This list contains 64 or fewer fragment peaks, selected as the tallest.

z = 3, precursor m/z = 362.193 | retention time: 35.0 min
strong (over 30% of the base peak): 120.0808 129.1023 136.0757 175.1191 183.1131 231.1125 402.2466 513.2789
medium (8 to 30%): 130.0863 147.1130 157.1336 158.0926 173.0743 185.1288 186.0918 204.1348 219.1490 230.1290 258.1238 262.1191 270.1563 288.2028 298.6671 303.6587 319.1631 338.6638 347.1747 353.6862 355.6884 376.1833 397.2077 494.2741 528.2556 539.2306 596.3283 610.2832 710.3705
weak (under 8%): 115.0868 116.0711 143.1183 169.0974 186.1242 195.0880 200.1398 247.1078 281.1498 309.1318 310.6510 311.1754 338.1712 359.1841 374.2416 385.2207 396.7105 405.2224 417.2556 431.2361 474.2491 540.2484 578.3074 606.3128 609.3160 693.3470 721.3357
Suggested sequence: QFVNGHNLR
Chance of being right: 99%
Chemical formula: C47H73N17O13; Monoisotopic mass: 1083.5574 Da; Intensity explained: 40%; Source protein: SCP-related protein (733073, Q152R4); Residues: 32-40; Observed mass: 1083.557 Da; Order taken from the database: Q1-F2
What each peak is:
175.1191,y1
288.2028,y2
402.2466,y3
270.1563,y4(2+)
596.3283,y5
298.6671,y5(2+)
710.3705,y6
355.6884,y6(2+)
405.2224,y7(2+)
158.0926,y1-NH3
385.2207,y3-NH3
693.3470,y6-NH3
347.1747,y6-NH3(2+)
396.7105,y7-NH3(2+)
258.1238,b2-H2O
528.2556,b5-H2O
309.1318,internal NGH
120.0808,F immonium

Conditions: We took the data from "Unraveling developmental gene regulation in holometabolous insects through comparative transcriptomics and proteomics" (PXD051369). This sample is of Bombyx mori origin. Experimental condition: material: whole animal; time: egg, freshly laid (white); stage: egg. Protein cleavage by trypsin. How were the spectra acquired? On Orbitrap Exploris 480, using HCD.